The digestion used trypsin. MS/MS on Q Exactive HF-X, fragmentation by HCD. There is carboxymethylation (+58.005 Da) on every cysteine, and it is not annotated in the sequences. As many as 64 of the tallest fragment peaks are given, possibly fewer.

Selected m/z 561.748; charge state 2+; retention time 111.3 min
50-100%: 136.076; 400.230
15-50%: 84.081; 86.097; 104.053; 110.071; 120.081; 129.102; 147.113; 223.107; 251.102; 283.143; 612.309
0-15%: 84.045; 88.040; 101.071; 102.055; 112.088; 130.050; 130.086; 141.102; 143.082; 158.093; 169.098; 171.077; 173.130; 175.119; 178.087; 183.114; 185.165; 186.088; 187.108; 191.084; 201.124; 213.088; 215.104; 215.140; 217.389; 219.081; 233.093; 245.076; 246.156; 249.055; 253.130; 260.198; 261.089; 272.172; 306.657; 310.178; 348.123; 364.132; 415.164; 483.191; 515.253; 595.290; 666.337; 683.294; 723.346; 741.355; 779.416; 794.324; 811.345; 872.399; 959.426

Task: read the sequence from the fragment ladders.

The neutral mass of the precursor (m/z 561.748, 2+) is 1121.481 Da.

y ions read from the C-terminal end; the starting point is water plus a proton (19.018):
y1 175.119: +156.101 = R
y? 400.230: +225.111 = a gap (could be P + Q, in either order)
y? 515.253: +115.023 = D
y? 612.309: +97.056 = P
y? 741.355: +129.046 = E
y? 872.399: +131.044 = M
y? 959.426: +87.027 = S
From the final y ion to the whole peptide (MH+): 163.06 = Y

Result: YSMEPD<225.111>R, incomplete where a mass is shown.

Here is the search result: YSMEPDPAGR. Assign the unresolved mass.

225.111 Da is PAG, whose residues add up to 225.111.
Its calculated mass is 1121.481 Da, and the precursor gives 1121.481.

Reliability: 99%
Matched peaks:
immonium E-H2O: 84.045
immonium D: 88.040
immonium E: 102.055
immonium M: 104.053
immonium R-NH3: 112.088
immonium Y: 136.076
internal-PA-CO: 141.102
y1-NH3: 158.093
internal-PA: 169.098
y1: 175.119
internal-SM-CO: 191.084
internal-PD: 213.088
internal-SM: 219.081
a2: 223.107
b2-H2O: 233.093
b2: 251.102
internal-ME: 261.089
y6++: 306.657
internal-SME: 348.123
b3-H2O: 364.132
y4: 400.230
y5: 515.253
y6-NH3: 595.290
y6: 612.309
y7-H2O: 723.346
y7: 741.355
y8: 872.399
y9: 959.426